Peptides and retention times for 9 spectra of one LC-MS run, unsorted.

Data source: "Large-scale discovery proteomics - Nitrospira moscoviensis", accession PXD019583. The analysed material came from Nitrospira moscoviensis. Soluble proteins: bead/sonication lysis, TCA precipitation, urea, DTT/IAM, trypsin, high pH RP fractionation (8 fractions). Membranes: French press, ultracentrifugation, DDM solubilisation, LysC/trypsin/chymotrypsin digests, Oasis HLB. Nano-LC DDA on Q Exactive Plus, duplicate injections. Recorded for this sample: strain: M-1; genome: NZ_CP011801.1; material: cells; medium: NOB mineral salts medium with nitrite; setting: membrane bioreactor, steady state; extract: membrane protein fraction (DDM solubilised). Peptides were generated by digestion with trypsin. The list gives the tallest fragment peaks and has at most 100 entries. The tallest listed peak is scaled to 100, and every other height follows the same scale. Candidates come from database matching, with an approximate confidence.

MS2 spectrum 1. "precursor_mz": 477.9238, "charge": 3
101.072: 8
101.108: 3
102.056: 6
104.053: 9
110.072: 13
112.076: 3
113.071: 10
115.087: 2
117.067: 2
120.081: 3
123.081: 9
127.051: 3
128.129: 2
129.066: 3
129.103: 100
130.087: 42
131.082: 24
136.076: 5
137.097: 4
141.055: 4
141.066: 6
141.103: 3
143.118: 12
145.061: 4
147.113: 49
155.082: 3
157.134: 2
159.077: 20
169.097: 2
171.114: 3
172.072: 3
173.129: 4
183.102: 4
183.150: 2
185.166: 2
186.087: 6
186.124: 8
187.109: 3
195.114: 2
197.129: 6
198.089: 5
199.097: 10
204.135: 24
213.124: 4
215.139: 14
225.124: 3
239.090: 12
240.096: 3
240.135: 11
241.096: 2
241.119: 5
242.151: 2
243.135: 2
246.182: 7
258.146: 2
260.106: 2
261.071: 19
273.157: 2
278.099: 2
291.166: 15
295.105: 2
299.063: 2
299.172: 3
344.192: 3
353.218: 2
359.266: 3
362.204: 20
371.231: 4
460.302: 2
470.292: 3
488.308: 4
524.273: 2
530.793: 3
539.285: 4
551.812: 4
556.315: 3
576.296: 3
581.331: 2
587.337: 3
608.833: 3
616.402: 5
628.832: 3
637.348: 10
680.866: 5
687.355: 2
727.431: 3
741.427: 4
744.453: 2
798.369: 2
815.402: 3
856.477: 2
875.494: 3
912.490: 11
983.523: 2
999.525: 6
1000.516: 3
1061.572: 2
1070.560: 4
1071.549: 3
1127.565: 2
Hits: {"ASGNGTIRVVDASGK": "99%"}
Peak labels:
m/z 147.113: y(1)
m/z 204.135: y(2)
m/z 291.166: y(3)
m/z 362.204: y(4)
m/z 576.296: y(6)
m/z 551.812: y(11)²⁺
m/z 608.833: y(12)²⁺
m/z 637.348: y(13)²⁺
m/z 680.866: y(14)²⁺
m/z 159.077: b(2)
m/z 1070.560: b(11)
m/z 129.103: y(1)-H2O
m/z 130.087: y(1)-NH3
m/z 186.124: y(2)-H2O
m/z 187.109: y(2)-NH3
m/z 273.157: y(3)-H2O
m/z 344.192: y(4)-H2O
m/z 628.832: y(13)-NH3²⁺
m/z 141.066: b(2)-H2O
m/z 198.089: b(3)-H2O
m/z 131.082: a(2)
m/z 101.108: immonium K
Another precursor seems to contribute: KEIGQMQKEIVK (3+), giving y(2) 246.182, b(2) 258.146, y(3) 359.266, b(3) 371.231, y(4) 488.308, y(5) 616.402, b(6) 687.355
Recorded at 10.5 min

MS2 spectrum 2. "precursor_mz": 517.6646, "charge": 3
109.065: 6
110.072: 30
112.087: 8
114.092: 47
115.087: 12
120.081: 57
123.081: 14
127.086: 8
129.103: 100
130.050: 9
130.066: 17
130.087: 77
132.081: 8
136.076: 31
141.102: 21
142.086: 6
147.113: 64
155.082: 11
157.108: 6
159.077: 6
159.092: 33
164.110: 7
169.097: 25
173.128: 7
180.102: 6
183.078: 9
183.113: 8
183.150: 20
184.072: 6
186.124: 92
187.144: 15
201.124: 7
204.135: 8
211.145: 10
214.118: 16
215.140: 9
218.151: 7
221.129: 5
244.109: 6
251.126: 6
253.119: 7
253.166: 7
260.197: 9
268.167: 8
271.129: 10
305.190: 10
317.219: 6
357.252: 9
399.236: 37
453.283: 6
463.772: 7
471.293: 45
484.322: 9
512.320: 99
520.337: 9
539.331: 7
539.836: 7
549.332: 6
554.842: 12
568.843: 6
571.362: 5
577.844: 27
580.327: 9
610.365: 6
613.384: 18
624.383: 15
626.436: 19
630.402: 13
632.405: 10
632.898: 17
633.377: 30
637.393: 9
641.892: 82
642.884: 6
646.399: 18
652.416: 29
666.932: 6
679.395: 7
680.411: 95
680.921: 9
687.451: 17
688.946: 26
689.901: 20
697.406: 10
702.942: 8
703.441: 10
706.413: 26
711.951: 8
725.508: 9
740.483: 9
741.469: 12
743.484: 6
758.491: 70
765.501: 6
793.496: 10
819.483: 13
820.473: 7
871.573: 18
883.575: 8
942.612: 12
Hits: {"RIELPAIAGRLTLK": "99%"}
Peak labels:
m/z 147.113: y(1)
m/z 260.197: y(2)
m/z 687.451: y(6)
m/z 758.491: y(7)
m/z 871.573: y(8)
m/z 942.612: y(9)
m/z 520.337: y(10)²⁺
m/z 399.236: b(3)
m/z 512.320: b(4)
m/z 305.190: b(5)²⁺
m/z 680.411: b(6)
m/z 793.496: b(7)
m/z 539.331: b(10)²⁺
m/z 646.399: b(12)²⁺
m/z 702.942: b(13)²⁺
m/z 129.103: y(1)-H2O
m/z 130.087: y(1)-NH3
m/z 740.483: y(7)-H2O
m/z 741.469: y(7)-NH3
m/z 253.166: b(2)-NH3
m/z 127.086: b(2)-NH3²⁺
m/z 637.393: b(12)-H2O²⁺
m/z 484.322: a(4)
m/z 652.416: a(6)
m/z 765.501: a(7)
m/z 112.087: immonium R-NH3
m/z 539.836: b(10)²⁺+i
m/z 703.441: b(13)²⁺+i
Recorded at 25.7 min

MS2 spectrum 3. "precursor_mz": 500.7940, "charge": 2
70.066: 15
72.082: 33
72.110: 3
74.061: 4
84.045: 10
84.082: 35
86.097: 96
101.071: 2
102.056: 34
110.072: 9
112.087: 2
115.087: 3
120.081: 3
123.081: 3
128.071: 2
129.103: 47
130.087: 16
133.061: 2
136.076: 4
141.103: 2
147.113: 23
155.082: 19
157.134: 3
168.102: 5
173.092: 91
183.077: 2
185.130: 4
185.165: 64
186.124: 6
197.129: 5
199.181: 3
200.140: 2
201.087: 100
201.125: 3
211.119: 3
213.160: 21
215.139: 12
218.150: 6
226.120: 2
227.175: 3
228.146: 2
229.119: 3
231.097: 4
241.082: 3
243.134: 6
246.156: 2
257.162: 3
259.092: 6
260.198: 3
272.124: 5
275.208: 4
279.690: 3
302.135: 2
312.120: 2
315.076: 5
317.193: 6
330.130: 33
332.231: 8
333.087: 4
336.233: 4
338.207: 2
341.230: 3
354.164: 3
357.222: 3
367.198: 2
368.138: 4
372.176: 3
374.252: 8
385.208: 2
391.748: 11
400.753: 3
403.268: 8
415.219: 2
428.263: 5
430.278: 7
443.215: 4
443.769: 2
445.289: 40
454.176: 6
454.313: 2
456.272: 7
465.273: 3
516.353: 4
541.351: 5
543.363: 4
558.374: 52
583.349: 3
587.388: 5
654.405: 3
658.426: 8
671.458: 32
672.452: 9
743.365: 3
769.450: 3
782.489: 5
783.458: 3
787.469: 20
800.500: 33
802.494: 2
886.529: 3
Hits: {"AEELLARAK": "99%"}
Peak labels:
m/z 147.113: y(1)
m/z 218.150: y(2)
m/z 374.252: y(3)
m/z 445.289: y(4)
m/z 558.374: y(5)
m/z 279.690: y(5)²⁺
m/z 671.458: y(6)
m/z 336.233: y(6)²⁺
m/z 800.500: y(7)
m/z 400.753: y(7)²⁺
m/z 465.273: y(8)²⁺
m/z 201.087: b(2)
m/z 330.130: b(3)
m/z 443.215: b(4)
m/z 129.103: y(1)-H2O
m/z 130.087: y(1)-NH3
m/z 200.140: y(2)-H2O
m/z 201.125: y(2)-NH3
m/z 357.222: y(3)-NH3
m/z 428.263: y(4)-NH3
m/z 541.351: y(5)-NH3
m/z 782.489: y(7)-H2O
m/z 391.748: y(7)-H2O²⁺
m/z 456.272: y(8)-H2O²⁺
m/z 183.077: b(2)-H2O
m/z 312.120: b(3)-H2O
m/z 173.092: a(2)
m/z 302.135: a(3)
m/z 415.219: a(4)
m/z 157.134: internal-LA-CO
m/z 185.130: internal-LA
m/z 199.181: internal-LL-CO
m/z 215.139: internal-EL-CO
m/z 227.175: internal-LL
m/z 228.146: internal-AR
m/z 231.097: internal-EE-CO
m/z 241.082: internal-EE-H2O
m/z 243.134: internal-EL
m/z 259.092: internal-EE
m/z 341.230: internal-LAR
m/z 354.164: internal-EEL-H2O
m/z 372.176: internal-EEL
m/z 454.313: internal-LLAR
m/z 84.045: immonium E-H2O
m/z 84.082: immonium K-NH3
m/z 86.097: immonium L/I
m/z 102.056: immonium E
m/z 112.087: immonium R-NH3
Recorded at 9.7 min

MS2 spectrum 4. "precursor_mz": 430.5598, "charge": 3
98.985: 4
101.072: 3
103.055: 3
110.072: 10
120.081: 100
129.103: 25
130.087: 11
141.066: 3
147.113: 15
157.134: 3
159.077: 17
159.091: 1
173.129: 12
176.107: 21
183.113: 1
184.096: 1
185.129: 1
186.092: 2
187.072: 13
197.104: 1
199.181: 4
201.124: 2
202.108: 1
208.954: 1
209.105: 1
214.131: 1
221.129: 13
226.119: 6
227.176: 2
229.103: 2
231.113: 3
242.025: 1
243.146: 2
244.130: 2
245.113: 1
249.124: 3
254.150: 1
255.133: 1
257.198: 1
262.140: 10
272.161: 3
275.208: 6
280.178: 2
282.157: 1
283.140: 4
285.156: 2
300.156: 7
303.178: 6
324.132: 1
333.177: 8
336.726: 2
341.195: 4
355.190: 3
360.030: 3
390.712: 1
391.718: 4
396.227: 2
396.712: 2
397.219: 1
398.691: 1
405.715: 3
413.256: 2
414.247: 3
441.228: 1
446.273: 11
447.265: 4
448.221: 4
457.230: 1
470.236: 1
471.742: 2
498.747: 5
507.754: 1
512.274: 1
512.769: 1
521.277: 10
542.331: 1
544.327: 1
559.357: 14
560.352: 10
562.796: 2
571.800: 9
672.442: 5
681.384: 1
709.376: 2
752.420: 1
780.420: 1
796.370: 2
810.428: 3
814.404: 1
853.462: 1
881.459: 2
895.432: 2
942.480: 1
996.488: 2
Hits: {"FTVQRSTHADK": "99%"}
Peak labels:
m/z 147.113: y(1)
m/z 262.140: y(2)
m/z 333.177: y(3)
m/z 470.236: y(4)
m/z 942.480: y(8)
m/z 471.742: y(8)²⁺
m/z 521.277: y(9)²⁺
m/z 571.800: y(10)²⁺
m/z 249.124: b(2)
m/z 129.103: y(1)-H2O
m/z 130.087: y(1)-NH3
m/z 244.130: y(2)-H2O
m/z 245.113: y(2)-NH3
m/z 512.274: y(9)-H2O²⁺
m/z 562.796: y(10)-H2O²⁺
m/z 231.113: b(2)-H2O
m/z 221.129: a(2)
m/z 159.077: internal-AD-CO
m/z 173.129: internal-TV-CO
m/z 183.113: internal-TV-H2O
m/z 187.072: internal-AD
m/z 201.124: internal-TV
m/z 209.105: internal-HA
m/z 324.132: internal-HAD
m/z 101.072: immonium Q
m/z 110.072: immonium H
m/z 120.081: immonium F
Recorded at 4.7 min

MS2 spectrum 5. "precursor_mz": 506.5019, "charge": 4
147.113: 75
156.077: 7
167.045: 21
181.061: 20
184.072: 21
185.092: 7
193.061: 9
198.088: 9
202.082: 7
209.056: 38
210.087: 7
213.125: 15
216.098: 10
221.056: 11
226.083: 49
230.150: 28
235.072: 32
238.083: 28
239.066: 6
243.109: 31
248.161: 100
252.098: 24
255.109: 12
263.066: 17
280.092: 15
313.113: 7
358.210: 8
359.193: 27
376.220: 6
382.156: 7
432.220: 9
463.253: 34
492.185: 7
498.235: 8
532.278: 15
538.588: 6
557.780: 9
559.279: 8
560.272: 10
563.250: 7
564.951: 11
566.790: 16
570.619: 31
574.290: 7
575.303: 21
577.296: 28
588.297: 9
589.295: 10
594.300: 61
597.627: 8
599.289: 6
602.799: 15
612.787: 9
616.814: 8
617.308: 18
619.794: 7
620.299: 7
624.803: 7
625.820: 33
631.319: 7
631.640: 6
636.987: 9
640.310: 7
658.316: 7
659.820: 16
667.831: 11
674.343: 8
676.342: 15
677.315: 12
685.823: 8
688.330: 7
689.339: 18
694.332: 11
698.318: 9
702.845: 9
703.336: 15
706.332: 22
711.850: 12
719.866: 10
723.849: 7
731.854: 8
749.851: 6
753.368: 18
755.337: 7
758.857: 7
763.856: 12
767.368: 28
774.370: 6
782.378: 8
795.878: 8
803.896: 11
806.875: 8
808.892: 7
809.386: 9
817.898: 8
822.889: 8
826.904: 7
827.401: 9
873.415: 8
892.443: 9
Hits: {"NQADRSTTTRSVENSQTK": "99%"}
Peak labels:
m/z 147.113: y(1)
m/z 248.161: y(2)
m/z 376.220: y(3)
m/z 463.253: y(4)
m/z 577.296: y(5)
m/z 706.332: y(6)
m/z 892.443: y(8)
m/z 575.303: y(10)²⁺
m/z 625.820: y(11)²⁺
m/z 676.342: y(12)²⁺
m/z 719.866: y(13)²⁺
m/z 532.278: y(14)³⁺
m/z 570.619: y(15)³⁺
m/z 594.300: y(16)³⁺
m/z 636.987: y(17)³⁺
m/z 243.109: b(2)
m/z 723.849: b(13)²⁺
m/z 230.150: y(2)-H2O
m/z 358.210: y(3)-H2O
m/z 359.193: y(3)-NH3
m/z 559.279: y(5)-H2O
m/z 560.272: y(5)-NH3
m/z 688.330: y(6)-H2O
m/z 566.790: y(10)-NH3²⁺
m/z 616.814: y(11)-H2O²⁺
m/z 617.308: y(11)-NH3²⁺
m/z 667.831: y(12)-NH3²⁺
m/z 226.083: b(2)-NH3
m/z 755.337: b(7)-H2O
m/z 184.072: internal-NS-H2O
m/z 198.088: internal-SQ-H2O
m/z 202.082: internal-NS
m/z 216.098: internal-SQ
Recorded at 6.0 min

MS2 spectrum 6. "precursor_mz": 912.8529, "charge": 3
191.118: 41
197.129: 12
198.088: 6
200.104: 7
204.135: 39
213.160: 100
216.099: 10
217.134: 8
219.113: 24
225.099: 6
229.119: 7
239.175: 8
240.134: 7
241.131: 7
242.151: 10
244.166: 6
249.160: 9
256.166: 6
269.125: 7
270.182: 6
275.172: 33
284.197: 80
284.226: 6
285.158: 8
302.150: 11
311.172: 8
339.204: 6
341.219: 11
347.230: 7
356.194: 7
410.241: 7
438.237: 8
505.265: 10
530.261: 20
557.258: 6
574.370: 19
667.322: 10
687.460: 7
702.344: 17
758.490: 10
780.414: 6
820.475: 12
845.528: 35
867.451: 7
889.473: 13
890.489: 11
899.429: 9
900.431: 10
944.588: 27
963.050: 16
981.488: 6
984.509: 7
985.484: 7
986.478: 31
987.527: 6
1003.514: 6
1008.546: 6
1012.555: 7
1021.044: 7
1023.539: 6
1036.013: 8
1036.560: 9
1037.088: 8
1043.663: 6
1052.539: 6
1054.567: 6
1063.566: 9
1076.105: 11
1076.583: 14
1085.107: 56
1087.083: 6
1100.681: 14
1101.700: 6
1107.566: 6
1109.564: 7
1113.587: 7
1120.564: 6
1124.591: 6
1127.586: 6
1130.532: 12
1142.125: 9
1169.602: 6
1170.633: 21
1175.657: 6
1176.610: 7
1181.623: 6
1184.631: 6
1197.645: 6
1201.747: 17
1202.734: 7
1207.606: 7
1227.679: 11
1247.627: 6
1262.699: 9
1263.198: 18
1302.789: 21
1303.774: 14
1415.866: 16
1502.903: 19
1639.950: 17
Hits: {"VLAIGNPFGLDHSLTTGVVSALGRTIK": "99%"}
Peak labels:
m/z 574.370: y(5)
m/z 687.460: y(6)
m/z 758.490: y(7)
m/z 845.528: y(8)
m/z 944.588: y(9)
m/z 1043.663: y(10)
m/z 1100.681: y(11)
m/z 1201.747: y(12)
m/z 1302.789: y(13)
m/z 1415.866: y(14)
m/z 1502.903: y(15)
m/z 1639.950: y(16)
m/z 820.475: y(16)²⁺
m/z 963.050: y(19)²⁺
m/z 1036.560: y(20)²⁺
m/z 1085.107: y(21)²⁺
m/z 1142.125: y(22)²⁺
m/z 1170.633: y(23)²⁺
m/z 1262.699: y(25)²⁺
m/z 213.160: b(2)
m/z 284.197: b(3)
m/z 1076.105: y(21)-H2O²⁺
m/z 1076.583: y(21)-NH3²⁺
m/z 225.099: internal-HS
m/z 229.119: internal-LD
m/z 242.151: internal-AIG
m/z 256.166: internal-GVV
m/z 269.125: internal-GNP
m/z 285.158: internal-IGN
m/z 302.150: internal-PFG
m/z 356.194: internal-AIGN
m/z 530.261: internal-PFGLD
m/z 667.322: internal-PFGLDH
m/z 1263.198: y(25)²⁺+i
Recorded at 37.2 min

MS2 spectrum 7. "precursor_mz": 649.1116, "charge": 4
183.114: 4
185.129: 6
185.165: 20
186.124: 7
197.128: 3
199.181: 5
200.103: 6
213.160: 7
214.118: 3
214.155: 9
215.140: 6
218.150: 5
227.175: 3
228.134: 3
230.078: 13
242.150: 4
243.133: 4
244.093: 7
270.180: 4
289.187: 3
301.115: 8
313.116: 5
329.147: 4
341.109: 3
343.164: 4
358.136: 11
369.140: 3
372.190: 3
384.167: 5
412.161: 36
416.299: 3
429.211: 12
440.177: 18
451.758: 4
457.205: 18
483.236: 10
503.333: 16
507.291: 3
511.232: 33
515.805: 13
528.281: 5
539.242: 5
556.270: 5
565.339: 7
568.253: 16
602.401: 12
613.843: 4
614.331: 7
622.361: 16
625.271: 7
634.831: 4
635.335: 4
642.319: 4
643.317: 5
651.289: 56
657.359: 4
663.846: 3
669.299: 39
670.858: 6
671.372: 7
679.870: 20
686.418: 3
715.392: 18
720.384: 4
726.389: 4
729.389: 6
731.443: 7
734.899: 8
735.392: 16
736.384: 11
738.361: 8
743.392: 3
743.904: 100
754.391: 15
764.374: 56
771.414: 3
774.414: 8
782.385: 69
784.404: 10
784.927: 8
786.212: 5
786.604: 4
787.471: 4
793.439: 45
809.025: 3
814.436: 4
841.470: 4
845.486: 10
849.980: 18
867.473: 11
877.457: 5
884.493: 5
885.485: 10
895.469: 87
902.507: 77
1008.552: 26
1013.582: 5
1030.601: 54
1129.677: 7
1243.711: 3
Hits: {"[Gln->pyro-Glu]-QYHVGTLILVGADNVKGNEVSRIK": "99%"}
Peak labels:
m/z 416.299: y(3)
m/z 503.333: y(4)
m/z 602.401: y(5)
m/z 731.443: y(6)
m/z 845.486: y(7)
m/z 902.507: y(8)
m/z 451.758: y(8)²⁺
m/z 1030.601: y(9)
m/z 515.805: y(9)²⁺
m/z 1129.677: y(10)
m/z 565.339: y(10)²⁺
m/z 1243.711: y(11)
m/z 622.361: y(11)²⁺
m/z 679.870: y(12)²⁺
m/z 715.392: y(13)²⁺
m/z 743.904: y(14)²⁺
m/z 793.439: y(15)²⁺
m/z 849.980: y(16)²⁺
m/z 1013.582: y(19)²⁺
m/z 412.161: b(3)
m/z 511.232: b(4)
m/z 568.253: b(5)
m/z 669.299: b(6)
m/z 782.385: b(7)
m/z 895.469: b(8)
m/z 1008.552: b(9)
m/z 884.493: y(8)-H2O
m/z 885.485: y(8)-NH3
m/z 507.291: y(9)-NH3²⁺
m/z 613.843: y(11)-NH3²⁺
m/z 734.899: y(14)-H2O²⁺
m/z 735.392: y(14)-NH3²⁺
m/z 784.927: y(15)-NH3²⁺
m/z 841.470: y(16)-NH3²⁺
m/z 651.289: b(6)-H2O
m/z 764.374: b(7)-H2O
m/z 877.457: b(8)-H2O
m/z 384.167: a(3)
m/z 483.236: a(4)
m/z 754.391: a(7)
m/z 867.473: a(8)
m/z 185.165: internal-LV-CO
m/z 186.124: internal-KG
m/z 197.128: internal-TL-H2O
m/z 199.181: internal-LI-CO
m/z 213.160: internal-LV
m/z 214.118: internal-NV
m/z 215.140: internal-TL
m/z 227.175: internal-LI
m/z 228.134: internal-VGA
m/z 230.078: internal-DN
m/z 244.093: internal-NE
m/z 270.180: internal-LVG
m/z 301.115: internal-ADN
m/z 329.147: internal-DNV
m/z 343.164: internal-NEV
m/z 358.136: internal-GADN
m/z 429.211: internal-KGNE
Recorded at 28.2 min

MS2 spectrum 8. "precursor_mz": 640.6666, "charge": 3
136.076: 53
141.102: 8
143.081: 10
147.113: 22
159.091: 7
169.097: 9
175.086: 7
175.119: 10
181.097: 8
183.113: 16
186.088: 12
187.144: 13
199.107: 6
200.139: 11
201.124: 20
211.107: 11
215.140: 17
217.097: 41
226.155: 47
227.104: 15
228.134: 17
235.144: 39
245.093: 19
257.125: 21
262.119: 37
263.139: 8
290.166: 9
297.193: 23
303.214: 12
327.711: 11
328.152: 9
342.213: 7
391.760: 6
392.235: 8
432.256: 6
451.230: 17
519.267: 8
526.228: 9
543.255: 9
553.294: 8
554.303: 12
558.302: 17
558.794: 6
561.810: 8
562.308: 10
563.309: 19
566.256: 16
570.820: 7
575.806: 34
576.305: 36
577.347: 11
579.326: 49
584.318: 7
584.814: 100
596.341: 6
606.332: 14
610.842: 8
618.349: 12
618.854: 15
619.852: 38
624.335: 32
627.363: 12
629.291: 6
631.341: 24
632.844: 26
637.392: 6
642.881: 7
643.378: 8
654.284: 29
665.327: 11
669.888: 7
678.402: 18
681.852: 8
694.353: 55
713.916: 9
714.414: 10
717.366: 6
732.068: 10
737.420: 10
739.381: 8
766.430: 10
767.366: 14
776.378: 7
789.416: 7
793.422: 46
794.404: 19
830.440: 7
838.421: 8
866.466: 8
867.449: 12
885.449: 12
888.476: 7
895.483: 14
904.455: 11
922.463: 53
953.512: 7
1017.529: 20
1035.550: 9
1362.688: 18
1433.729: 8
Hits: {"FNPKAPETIEVDFERK": "99%"}
Peak labels:
m/z 147.113: y(1)
m/z 303.214: y(2)
m/z 432.256: y(3)
m/z 579.326: y(4)
m/z 290.166: y(4)²⁺
m/z 694.353: y(5)
m/z 793.422: y(6)
m/z 922.463: y(7)
m/z 1035.550: y(8)
m/z 1362.688: y(11)
m/z 681.852: y(11)²⁺
m/z 1433.729: y(12)
m/z 717.366: y(12)²⁺
m/z 262.119: b(2)
m/z 558.302: b(5)
m/z 885.449: b(8)
m/z 904.455: y(7)-H2O
m/z 1017.529: y(8)-H2O
m/z 245.093: b(2)-NH3
m/z 767.366: b(7)-NH3
m/z 297.193: internal-PKA
m/z 328.152: internal-PET
m/z 624.335: internal-PKAPET
Recorded at 22.0 min

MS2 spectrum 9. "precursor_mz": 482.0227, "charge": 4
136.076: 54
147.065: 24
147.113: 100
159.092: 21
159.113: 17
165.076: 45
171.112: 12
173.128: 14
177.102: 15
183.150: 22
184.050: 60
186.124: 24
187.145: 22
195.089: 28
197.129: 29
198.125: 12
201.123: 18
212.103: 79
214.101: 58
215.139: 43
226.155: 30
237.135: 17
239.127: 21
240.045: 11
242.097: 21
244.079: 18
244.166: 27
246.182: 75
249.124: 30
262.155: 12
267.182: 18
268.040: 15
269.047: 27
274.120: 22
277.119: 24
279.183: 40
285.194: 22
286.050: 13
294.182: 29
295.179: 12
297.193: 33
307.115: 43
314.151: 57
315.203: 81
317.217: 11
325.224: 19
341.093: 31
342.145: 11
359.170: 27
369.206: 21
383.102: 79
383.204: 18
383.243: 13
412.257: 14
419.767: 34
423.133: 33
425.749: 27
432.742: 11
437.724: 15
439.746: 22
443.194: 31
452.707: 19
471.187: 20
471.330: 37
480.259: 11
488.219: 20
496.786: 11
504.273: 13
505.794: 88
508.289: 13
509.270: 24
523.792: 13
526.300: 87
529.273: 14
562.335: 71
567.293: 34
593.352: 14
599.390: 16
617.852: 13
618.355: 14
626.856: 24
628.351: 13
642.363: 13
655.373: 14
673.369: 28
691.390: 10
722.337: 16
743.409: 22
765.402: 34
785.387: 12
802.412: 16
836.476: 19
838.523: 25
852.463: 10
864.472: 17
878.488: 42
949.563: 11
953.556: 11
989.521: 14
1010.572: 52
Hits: {"KSVPNFEIGDTVRVHVK": "99%"}
Peak labels:
m/z 147.113: y(1)
m/z 246.182: y(2)
m/z 383.243: y(3)
m/z 838.523: y(7)
m/z 419.767: y(7)²⁺
m/z 953.556: y(8)
m/z 1010.572: y(9)
m/z 505.794: y(9)²⁺
m/z 562.335: y(10)²⁺
m/z 626.856: y(11)²⁺
m/z 315.203: b(3)
m/z 412.257: b(4)
m/z 526.300: b(5)
m/z 673.369: b(6)
m/z 802.412: b(7)
m/z 496.786: y(9)-H2O²⁺
m/z 617.852: y(11)-H2O²⁺
m/z 691.390: y(12)-H2O²⁺
m/z 198.125: b(2)-H2O
m/z 297.193: b(3)-H2O
m/z 508.289: b(5)-H2O
m/z 509.270: b(5)-NH3
m/z 785.387: b(7)-NH3
m/z 642.363: precursor³⁺
m/z 359.170: internal-PNF
m/z 488.219: internal-PNFE
m/z 618.355: y(11)-H2O²⁺+i
Recorded at 19.3 min